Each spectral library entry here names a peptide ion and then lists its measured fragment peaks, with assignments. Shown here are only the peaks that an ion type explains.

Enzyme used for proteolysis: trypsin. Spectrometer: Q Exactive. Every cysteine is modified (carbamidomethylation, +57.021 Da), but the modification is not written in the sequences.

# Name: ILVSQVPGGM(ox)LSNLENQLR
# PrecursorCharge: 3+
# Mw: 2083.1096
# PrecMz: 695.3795
mz: 101.070, int: 35 imm(Q); mz: 102.056, int: 11 imm(E); mz: 104.054, int: 5 imm(M); mz: 127.087, int: 5 int(PG-CO); mz: 155.082, int: 16 int(PG)
mz: 158.093, int: 6 y1-NH3; mz: 169.134, int: 4 int(VP-CO); mz: 175.120, int: 51 y1; mz: 187.108, int: 11 int(VS); mz: 197.129, int: 11 int(VP)
mz: 199.181, int: 100 a2; mz: 200.140, int: 21 int(QV-CO); mz: 202.082, int: 6 int(SN); mz: 212.103, int: 36 int(PGG); mz: 213.160, int: 10 int(LV)
mz: 216.099, int: 62 int(SQ); mz: 227.176, int: 82 b2; mz: 228.135, int: 19 int(QV); mz: 243.110, int: 6 int(NQ); mz: 262.087, int: 6 int(GGM(ox))
mz: 271.176, int: 4 y2-NH3; mz: 288.203, int: 14 y2; mz: 297.157, int: 28 int(VSQ-H2O); mz: 311.170, int: 9 int(VPGG); mz: 315.168, int: 39 int(VSQ)
mz: 326.244, int: 16 b3; mz: 359.139, int: 58 int(PGGM(ox)); mz: 414.234, int: 4 int(VSQV); mz: 416.263, int: 6 y3; mz: 428.251, int: 10 int(LVSQ)
mz: 472.226, int: 9 int(PGGM(ox)L); mz: 523.325, int: 4 b5-H2O; mz: 530.308, int: 52 y4; mz: 541.333, int: 14 b5; mz: 559.260, int: 10 int(PGGM(ox)LS)
mz: 640.405, int: 9 b6; mz: 659.350, int: 85 y5; mz: 714.355, int: 7 y13-NH3 2+; mz: 772.443, int: 43 y6; mz: 851.495, int: 4 b9
mz: 869.447, int: 5 y7-NH3; mz: 886.473, int: 74 y7; mz: 956.480, int: 6 y8-NH3; mz: 973.505, int: 91 y8; mz: 1069.571, int: 5 y9-NH3
mz: 1086.598, int: 21 y9; mz: 1380.724, int: 43 y13-CH4SO; mz: 1444.719, int: 38 y13
Certainty: 99%

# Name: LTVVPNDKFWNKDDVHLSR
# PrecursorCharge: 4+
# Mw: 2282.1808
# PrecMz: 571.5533
mz: 110.072, int: 20 imm(H); mz: 120.081, int: 36 imm(F); mz: 171.149, int: 29 int(VV-CO); mz: 173.129, int: 48 int(TV-CO); mz: 175.119, int: 17 y1
mz: 183.113, int: 7 int(TV-H2O); mz: 187.144, int: 32 a2; mz: 197.129, int: 37 b2-H2O; mz: 199.144, int: 6 int(VV); mz: 201.124, int: 29 int(TV)
mz: 212.103, int: 18 int(PN); mz: 215.139, int: 24 b2; mz: 223.156, int: 3 int(HL-CO); mz: 230.077, int: 2 int(ND); mz: 237.135, int: 3 int(VH)
mz: 244.130, int: 8 int(DK); mz: 251.150, int: 3 int(HL); mz: 262.152, int: 12 y2; mz: 296.197, int: 31 b3-H2O; mz: 306.157, int: 2 int(FW-CO)
mz: 327.129, int: 15 int(PND); mz: 334.156, int: 2 int(FW); mz: 358.173, int: 2 int(NDK); mz: 375.235, int: 27 y3; mz: 455.225, int: 11 int(PNDK)
mz: 495.272, int: 3 y4-NH3; mz: 505.241, int: 3 int(NDKF); mz: 512.294, int: 58 y4; mz: 602.292, int: 11 int(PNDKF); mz: 611.363, int: 34 y5
mz: 708.853, int: 3 y11 2+; mz: 709.358, int: 9 y6-NH3; mz: 726.389, int: 26 y6; mz: 763.890, int: 3 y12-H2O 2+; mz: 824.386, int: 3 y7-NH3
mz: 841.414, int: 41 y7; mz: 878.923, int: 2 y14-NH3 2+; mz: 887.432, int: 14 y14 2+; mz: 969.499, int: 16 y8; mz: 1083.553, int: 14 y9
mz: 1085.552, int: 2 y18 2+; mz: 1252.617, int: 2 y10-NH3; mz: 1269.640, int: 30 y10; mz: 1416.692, int: 9 y11; mz: 1544.793, int: 12 y12
mz: 1659.817, int: 12 y13; mz: 1852.892, int: 27 y15-H2O; mz: 1870.911, int: 100 y15
Certainty: 99%

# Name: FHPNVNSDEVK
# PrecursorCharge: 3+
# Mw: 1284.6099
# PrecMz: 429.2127
mz: 102.056, int: 8 imm(E); mz: 110.072, int: 26 imm(H); mz: 120.081, int: 20 imm(F); mz: 129.103, int: 20 y1-H2O; mz: 130.087, int: 22 y1-NH3
mz: 147.113, int: 29 y1; mz: 175.071, int: 2 int(SD-CO); mz: 185.056, int: 4 int(SD-H2O); mz: 203.067, int: 13 int(SD); mz: 212.103, int: 25 int(PN)
mz: 214.119, int: 2 int(NV); mz: 217.082, int: 2 int(DE-CO); mz: 228.170, int: 2 y2-H2O; mz: 235.119, int: 5 int(HP); mz: 245.077, int: 8 int(DE)
mz: 246.182, int: 20 y2; mz: 257.141, int: 18 a2; mz: 285.135, int: 100 b2; mz: 299.099, int: 1 int(NSD-H2O); mz: 311.173, int: 9 int(PNV)
mz: 314.100, int: 1 int(SDE-H2O); mz: 317.110, int: 2 int(NSD); mz: 332.110, int: 17 int(SDE); mz: 349.161, int: 3 int(HPN); mz: 357.214, int: 15 y3-H2O
mz: 364.179, int: 3 b3-H2O; mz: 375.226, int: 5 y3; mz: 382.187, int: 4 b3; mz: 446.151, int: 4 int(NSDE); mz: 468.235, int: 2 a4
mz: 479.208, int: 1 b4-NH3; mz: 490.256, int: 6 y4; mz: 496.232, int: 22 b4; mz: 567.303, int: 7 a5; mz: 577.284, int: 18 y5
mz: 595.296, int: 6 b5; mz: 673.314, int: 1 y6-H2O; mz: 674.303, int: 10 y6-NH3; mz: 691.327, int: 7 y6
Certainty: 99%